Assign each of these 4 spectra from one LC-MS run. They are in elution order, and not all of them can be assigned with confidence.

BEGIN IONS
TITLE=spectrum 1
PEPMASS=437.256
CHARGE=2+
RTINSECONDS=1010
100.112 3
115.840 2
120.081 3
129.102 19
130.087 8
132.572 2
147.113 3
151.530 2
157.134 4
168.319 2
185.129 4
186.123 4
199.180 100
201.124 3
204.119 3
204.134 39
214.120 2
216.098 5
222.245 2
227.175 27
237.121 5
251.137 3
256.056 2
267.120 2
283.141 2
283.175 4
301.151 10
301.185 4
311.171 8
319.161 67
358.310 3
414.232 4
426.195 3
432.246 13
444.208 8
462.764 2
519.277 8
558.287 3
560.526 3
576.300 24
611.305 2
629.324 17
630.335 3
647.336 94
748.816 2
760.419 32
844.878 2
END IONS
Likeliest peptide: IIQVADSK (tentative, 60%); or ILEENKK (doubtful, 5%)
More than one sequence is compatible with the scan.
Ions assigned, taking the likeliest candidate: 199.180: a2, 647.336: y6, 760.419: y7, 227.175: b2, 129.102: y1-H2O, 629.324: y6-H2O, 130.087: y1-NH3, 519.277: y5, 147.113: y1, 251.137: y5-H2O++

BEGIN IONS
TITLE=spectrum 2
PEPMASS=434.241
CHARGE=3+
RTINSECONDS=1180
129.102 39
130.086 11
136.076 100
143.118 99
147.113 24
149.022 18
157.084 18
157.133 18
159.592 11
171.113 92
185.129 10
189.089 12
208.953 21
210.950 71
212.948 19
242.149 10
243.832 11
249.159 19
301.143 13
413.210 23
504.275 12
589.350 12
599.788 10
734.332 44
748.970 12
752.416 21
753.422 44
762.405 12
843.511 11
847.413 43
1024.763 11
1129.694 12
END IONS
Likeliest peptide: VAVAIIDDDKNK (fairly confident, 90%)
Ions assigned: 143.118: a2, 171.113: b2, 734.332: y6, 847.413: y7, 129.102: y1-H2O, 147.113: y1, 504.275: y4, 130.086: y1-NH3, 242.149: internal-AVA

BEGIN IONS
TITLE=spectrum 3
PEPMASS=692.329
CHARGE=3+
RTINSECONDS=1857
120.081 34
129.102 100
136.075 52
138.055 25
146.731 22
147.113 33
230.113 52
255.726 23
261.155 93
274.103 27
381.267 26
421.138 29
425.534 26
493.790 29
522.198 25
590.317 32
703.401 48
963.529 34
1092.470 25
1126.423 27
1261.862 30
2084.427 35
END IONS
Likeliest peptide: no confident match

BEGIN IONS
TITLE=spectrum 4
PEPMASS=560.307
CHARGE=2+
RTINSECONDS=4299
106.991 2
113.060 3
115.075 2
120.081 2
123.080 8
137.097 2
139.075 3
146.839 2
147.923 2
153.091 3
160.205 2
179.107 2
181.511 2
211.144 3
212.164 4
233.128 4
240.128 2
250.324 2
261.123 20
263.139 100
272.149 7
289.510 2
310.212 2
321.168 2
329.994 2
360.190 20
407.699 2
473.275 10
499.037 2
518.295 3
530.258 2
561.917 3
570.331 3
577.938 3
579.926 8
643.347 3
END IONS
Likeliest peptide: not identified

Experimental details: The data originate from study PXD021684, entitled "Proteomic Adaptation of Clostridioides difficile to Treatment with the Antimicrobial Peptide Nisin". The sample is from Clostridioides difficile 630. Cleavage enzyme: trypsin. Fragmentation was done with HCD.